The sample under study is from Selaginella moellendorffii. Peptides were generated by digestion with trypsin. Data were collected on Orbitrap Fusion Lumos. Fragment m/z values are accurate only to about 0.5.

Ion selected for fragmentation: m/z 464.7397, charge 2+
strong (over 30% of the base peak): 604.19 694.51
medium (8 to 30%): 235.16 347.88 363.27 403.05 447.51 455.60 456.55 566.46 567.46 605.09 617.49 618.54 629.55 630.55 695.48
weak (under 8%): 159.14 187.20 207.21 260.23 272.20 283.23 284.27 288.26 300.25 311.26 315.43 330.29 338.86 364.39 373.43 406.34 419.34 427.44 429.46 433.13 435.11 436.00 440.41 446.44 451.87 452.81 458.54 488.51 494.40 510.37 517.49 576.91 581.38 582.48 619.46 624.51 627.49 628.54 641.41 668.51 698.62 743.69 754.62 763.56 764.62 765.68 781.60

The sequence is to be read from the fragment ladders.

A precursor at m/z 464.7397 with charge 2+ means a neutral mass of 927.465 Da.

Here is the y series, read from the C-terminus and starting from water plus a proton (19.018):
y2 288.26: +269.24 = a gap, perhaps L/I + R
y3 419.34: +131.08 = M
y4 566.46: +147.12 = F
y5 694.51: +128.05 = K/Q
Intact peptide (MH+) less the final y ion: 233.96 = an unresolved gap

b ladder as read from the N-terminus, with a proton (1.007) as the base:
b ion 235.16: +234.15 = an unresolved gap
b ion 363.27: +128.11 = K/Q
b ion 510.37: +147.10 = F
b ion 641.41: +131.04 = M
b ion 754.62: +113.21 = L/I
End of the b ladder to MH+ - H2O: 155.84 = R

Combined: [gap 234.15](K/Q)FMLR. These steps give only the mass of each gap. L = Leu or Ile.

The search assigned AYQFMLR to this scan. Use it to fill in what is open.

Gap 234.15 -> AY (234.100)
Calculated mass 927.464 Da; observed 927.465 Da.

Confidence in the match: 0.99
Fragment ions:
y2: 288.26
y3: 419.34
y4: 566.46
y5: 694.51
y5 2+: 347.88
y6 2+: 429.46
b2: 235.16
b3: 363.27
b4: 510.37
b5: 641.41
b6: 754.62
a2: 207.21
p-H2O 2+: 455.60
b3 isotope: 364.39
y4 isotope: 567.46
y5 isotope: 695.48